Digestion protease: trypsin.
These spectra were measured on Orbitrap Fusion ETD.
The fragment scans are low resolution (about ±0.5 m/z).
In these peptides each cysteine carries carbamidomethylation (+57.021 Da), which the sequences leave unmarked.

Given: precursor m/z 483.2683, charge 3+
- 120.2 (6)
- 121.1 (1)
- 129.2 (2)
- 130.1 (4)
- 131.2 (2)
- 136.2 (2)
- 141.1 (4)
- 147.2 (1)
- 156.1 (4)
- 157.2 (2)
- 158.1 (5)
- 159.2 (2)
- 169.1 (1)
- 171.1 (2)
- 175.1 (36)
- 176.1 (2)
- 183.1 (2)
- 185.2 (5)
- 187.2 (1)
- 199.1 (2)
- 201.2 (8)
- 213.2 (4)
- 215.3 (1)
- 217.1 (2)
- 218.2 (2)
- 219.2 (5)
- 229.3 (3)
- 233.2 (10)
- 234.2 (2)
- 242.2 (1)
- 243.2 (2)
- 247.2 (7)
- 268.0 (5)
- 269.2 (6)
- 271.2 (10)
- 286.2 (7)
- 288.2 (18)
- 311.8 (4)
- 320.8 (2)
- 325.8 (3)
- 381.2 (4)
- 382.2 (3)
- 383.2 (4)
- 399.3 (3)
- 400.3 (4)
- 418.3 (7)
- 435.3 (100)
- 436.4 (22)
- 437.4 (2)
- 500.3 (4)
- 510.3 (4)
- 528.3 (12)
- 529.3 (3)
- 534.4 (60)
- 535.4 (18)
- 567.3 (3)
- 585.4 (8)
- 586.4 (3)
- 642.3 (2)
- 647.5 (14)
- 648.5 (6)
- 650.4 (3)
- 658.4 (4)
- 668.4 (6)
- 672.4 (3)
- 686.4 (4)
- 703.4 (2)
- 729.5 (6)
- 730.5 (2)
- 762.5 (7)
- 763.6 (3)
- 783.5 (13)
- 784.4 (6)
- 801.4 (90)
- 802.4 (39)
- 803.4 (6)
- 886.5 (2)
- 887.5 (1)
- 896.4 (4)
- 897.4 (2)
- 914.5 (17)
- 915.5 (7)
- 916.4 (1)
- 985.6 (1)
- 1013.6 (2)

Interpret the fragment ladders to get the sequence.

Precursor m/z 483.2683 at 3+ works out to 1446.783 Da neutral mass.

y ions read from the C-terminal end; the starting point is water plus a proton (19.018):
y1 175.1: +156.1 = R
y2 288.2: +113.1 = L/I
y3 435.3: +147.1 = F
y4 534.4: +99.1 = V
y5 647.5: +113.1 = L/I
y6 762.5: +115.0 = D
MH+ exceeds the last y ion by 685.3, corresponding to a gap that this step does not resolve

b series | from N-terminus | start H+ (1.007):
b2 286.2: +285.2 = a gap consistent with E + R, or V + W
b3 399.3: +113.1 = L/I
b4 528.3: +129.0 = E
b5 585.4: +57.1 = G
b6 686.4: +101.0 = T
b7 801.4: +115.0 = D
b8 914.5: +113.1 = L/I
b9 1013.6: +99.1 = V
Subtract the last b ion from the whole peptide (MH+, less water): 416.2 = a gap that this step does not resolve

Result: <gap 285.2>LEGTDLVFLR, incomplete where a mass is shown. L = Leu or Ile.

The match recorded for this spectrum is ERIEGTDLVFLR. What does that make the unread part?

Gap 285.2 -> ER (285.144)
Total: 1446.783 Da calculated, 1446.783 Da from the precursor.

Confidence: confident
Fragment ions: y(1) (175.1), y(2) (288.2), y(3) (435.3), y(4) (534.4), y(5) (647.5), y(6) (762.5), b(2) (286.2), b(3) (399.3), b(4) (528.3), b(5) (585.4), b(6) (686.4), b(7) (801.4), b(8) (914.5), b(9) (1013.6), y(1)-NH3 (158.1), y(2)-NH3 (271.2), y(3)-NH3 (418.3), b(2)-NH3 (269.2), b(3)-H2O (381.2), b(4)-H2O (510.3), b(5)-H2O (567.3), b(6)-H2O (668.4), b(7)-H2O (783.5), a(4) (500.3), Imm-F (120.2), y(3) 13C (436.4), b(4) 13C (529.3), y(4) 13C (535.4), b(5) 13C (586.4), y(5) 13C (648.5), y(6) 13C (763.6), b(7) 13C (802.4), b(8) 13C (915.5)